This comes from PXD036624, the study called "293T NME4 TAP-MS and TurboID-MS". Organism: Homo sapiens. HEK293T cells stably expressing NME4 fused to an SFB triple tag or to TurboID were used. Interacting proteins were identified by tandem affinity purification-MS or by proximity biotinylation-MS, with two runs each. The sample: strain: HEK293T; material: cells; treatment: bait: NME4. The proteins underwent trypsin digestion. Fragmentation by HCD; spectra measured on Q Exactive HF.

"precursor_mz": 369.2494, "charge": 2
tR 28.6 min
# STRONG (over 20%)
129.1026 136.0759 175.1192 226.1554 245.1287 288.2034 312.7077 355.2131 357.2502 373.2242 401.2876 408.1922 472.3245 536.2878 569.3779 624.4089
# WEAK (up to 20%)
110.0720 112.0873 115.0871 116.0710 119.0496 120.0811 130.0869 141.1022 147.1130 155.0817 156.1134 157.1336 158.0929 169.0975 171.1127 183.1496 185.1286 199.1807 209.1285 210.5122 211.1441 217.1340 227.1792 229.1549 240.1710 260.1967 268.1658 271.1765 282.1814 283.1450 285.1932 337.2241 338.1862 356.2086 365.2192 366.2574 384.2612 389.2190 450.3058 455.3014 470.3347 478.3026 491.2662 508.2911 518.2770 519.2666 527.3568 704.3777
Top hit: LPGIPIK
P(correct): 99%
Modified residues: none
Mass error: -0.6 ppm
Matched intensity: 24%
Bond coverage: 6 of 6
Protein: Polyribonucleotide nucleotidyltransferase 1, mitochondrial (PNPT1, Q8TCS8)
Organism: Homo sapiens
Measured neutral mass: 736.484 Da
Order not shown by the fragments: none
Fragment matches:
y(6)^2: 312.7077
y(3): 357.2502
y(6): 624.4089
y(1)-18: 129.1026
y(1): 147.1130
y(5): 527.3568
a(2): 183.1496
b(3): 268.1658
internal PGIP: 365.2192
y(1)-17: 130.0869
b(2): 211.1441
b(5): 478.3026
a(3): 240.1710
a(5): 450.3058
y(4): 470.3347
y(2): 260.1967
Likely interfering peptide: KPFYPALIR/3 at m/z 368.89, with y(1) 175.1192, b(2) 226.1554, y(2) 288.2034, b(3) 373.2242, y(3) 401.2876, y(4) 472.3245, b(4) 536.2878, y(5) 569.3779, b(6) 704.3777